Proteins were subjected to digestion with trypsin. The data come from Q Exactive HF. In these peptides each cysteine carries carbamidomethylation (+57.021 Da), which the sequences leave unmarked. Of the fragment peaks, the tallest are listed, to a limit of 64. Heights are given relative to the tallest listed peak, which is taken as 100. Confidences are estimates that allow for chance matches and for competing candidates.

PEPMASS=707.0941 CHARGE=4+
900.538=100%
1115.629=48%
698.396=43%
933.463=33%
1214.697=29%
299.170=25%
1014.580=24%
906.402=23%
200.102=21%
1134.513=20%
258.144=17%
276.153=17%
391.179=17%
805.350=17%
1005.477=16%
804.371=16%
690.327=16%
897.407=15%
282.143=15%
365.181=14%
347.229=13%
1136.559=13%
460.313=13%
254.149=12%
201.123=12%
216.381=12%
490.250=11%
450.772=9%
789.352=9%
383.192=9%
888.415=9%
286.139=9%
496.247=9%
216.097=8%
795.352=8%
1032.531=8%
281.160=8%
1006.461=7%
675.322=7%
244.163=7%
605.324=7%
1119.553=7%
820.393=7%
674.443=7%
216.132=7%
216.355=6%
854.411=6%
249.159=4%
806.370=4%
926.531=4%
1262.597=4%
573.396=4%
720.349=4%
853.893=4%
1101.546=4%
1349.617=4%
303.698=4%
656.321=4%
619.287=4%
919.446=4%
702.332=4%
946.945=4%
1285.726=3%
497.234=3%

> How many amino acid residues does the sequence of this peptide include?
25 residues.

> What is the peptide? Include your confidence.
LGDYKNLEVSVEESKEVTDAEVDEK
Chance of being right: 99%

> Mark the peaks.
258.144 a3
276.153 y2
286.139 b3
391.179 y3
490.250 y4
619.287 y5
675.322 y12++
690.327 y6
795.352 y14-H2O++
804.371 y14++
805.350 y7
853.893 y15++
888.415 y16-H2O++
897.407 y16++
906.402 y8
933.463 b8
946.945 y17++
1005.477 y9
1032.531 b9
1101.546 b10-H2O
1119.553 b10
1134.513 y10
1262.597 y11
1349.617 y12
Probable second peptide in the scan: QAVTNPETILSIK, charge 2, m/z 707.40; its peaks: b2 200.102, b3 299.170, y3 347.229, y4 460.313, y5 573.396, y6 674.443, y8 900.538, y9 1014.580, y10 1115.629, y11 1214.697, y12 1285.726